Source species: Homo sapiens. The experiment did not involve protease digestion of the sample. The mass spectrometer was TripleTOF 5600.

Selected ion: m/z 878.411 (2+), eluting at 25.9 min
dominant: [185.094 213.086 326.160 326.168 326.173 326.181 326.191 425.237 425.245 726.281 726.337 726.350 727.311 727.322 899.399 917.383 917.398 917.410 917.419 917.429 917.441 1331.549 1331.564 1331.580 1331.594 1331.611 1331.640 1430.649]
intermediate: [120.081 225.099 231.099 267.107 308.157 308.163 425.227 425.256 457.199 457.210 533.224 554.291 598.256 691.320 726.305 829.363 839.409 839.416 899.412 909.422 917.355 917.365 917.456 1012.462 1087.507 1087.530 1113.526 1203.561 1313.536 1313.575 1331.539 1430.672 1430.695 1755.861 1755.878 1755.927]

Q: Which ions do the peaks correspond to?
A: 120.081 (imm. F); 185.094 (a_2); 213.086 (b_2); 308.163 (b_3-H2O); 326.173 (b_3); 425.237 (b_4); 457.199 (y_4); 554.291 (b_5); 726.337 (b_7); 727.311 (int. PEFSHE); 839.416 (b_8); 899.399 (y_8-H2O); 917.398 (y_8); 1012.462 (y_9-H2O); 1087.507 (y_10); 1313.575 (y_12-H2O); 1331.580 (y_12); 1430.649 (y_13)

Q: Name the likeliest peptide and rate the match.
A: DPLVEDGIPEFSHETA - 99%

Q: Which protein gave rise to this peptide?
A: Cation-independent mannose-6-phosphate receptor (IGF2R, P11717), residues 2249 to 2264.

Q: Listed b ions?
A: b2, b3, b4, b5, b7 and b8.

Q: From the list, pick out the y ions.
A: y4, y8, y10, y12 and y13.